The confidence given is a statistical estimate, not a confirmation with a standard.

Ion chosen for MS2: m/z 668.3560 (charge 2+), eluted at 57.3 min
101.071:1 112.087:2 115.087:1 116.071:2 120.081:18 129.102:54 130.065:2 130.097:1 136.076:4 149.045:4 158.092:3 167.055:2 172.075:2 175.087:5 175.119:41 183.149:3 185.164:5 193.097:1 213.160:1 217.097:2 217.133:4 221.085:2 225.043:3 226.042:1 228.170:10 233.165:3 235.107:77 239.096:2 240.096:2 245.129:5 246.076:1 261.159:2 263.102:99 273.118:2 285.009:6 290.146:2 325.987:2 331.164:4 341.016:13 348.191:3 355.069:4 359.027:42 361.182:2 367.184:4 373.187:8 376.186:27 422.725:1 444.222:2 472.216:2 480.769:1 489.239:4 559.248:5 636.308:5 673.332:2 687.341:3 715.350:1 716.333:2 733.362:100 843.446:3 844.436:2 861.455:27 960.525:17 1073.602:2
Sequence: DFIVKPFQADR - 99%
PTMs: none; Molecular formula: C62H94N16O17; Monoisotopic mass: 1334.6983 Da; Precursor mass error: -0.6 ppm; Explained intensity: 74%; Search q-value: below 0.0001; Species: Priestia megaterium; Order taken from the database: D1-F2
Assignments: Q immonium at 101.071, R-NH3 immonium at 112.087, F immonium at 120.081, y1-NH3+ at 158.092, y1+ at 175.119, int(IV-CO) at 185.164, int(IV) at 213.160, int(PF-CO) at 217.133, int(VK) at 228.170, int(FI-CO) at 233.165, a2+ at 235.107, int(PF) at 245.129, int(FI) at 261.159, b2+ at 263.102, y2-NH3+ at 273.118, y2+ at 290.146, a3+ at 348.191, y3+ at 361.182, y6++ at 367.184, int(PFQ) at 373.187, b3+ at 376.186, int(PFQA) at 444.222, y4-NH3+ at 472.216, y8++ at 480.769, y4+ at 489.239, int(PFQAD) at 559.248, y5+ at 636.308, y6-H2O+ at 715.350, y6-NH3+ at 716.333, y6+ at 733.362, y7-H2O+ at 843.446, y7-NH3+ at 844.436, y7+ at 861.455, y8+ at 960.525, y9+ at 1073.602

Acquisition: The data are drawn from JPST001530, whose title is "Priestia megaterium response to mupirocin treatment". The sample derives from Priestia megaterium NBRC 15308 = ATCC 14581. The study examines the expression of two isoleucyl-tRNA synthetase genes (ileS1, constitutive; ileS2, stress-induced and conferring mupirocin resistance) in Priestia megaterium. Cells were grown under control conditions and with mupirocin, and their proteomes were analysed. Recorded for this sample: strain: NBRC 15308 (ATCC 14581). Digestion enzyme: trypsin. Note that the instrument was Q Exactive.